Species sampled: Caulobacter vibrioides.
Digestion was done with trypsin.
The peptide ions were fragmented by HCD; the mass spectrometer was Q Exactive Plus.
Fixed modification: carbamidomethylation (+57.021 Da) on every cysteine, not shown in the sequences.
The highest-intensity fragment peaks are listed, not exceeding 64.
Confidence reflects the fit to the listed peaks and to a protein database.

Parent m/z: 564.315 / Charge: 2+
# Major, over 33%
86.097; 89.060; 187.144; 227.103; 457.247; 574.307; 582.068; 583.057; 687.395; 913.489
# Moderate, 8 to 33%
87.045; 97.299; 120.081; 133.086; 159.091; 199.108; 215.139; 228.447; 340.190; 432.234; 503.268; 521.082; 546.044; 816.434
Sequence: TLPEIAAWAR, 99%
Modified residues: none
Chemical formula: C52H82N14O14
Calculated mass: 1126.6135 Da
Backbone bonds with an ion: 6 of 9
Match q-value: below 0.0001
Protein match: DUF1289 domain-containing protein (CCNA_01366, A0A0H3C6C6)
Organism: Caulobacter vibrioides
Residues the ladder does not order: T1-L2, W8-R10
Matched peaks:
- imm. L/I, 86.097
- imm. W, 159.091
- a2, 187.144
- internal PE-CO, 199.108
- b2, 215.139
- internal PE, 227.103
- y3, 432.234
- y8^2+, 457.247
- y4, 503.268
- y5, 574.307
- y6, 687.395
- y7, 816.434
- y8, 913.489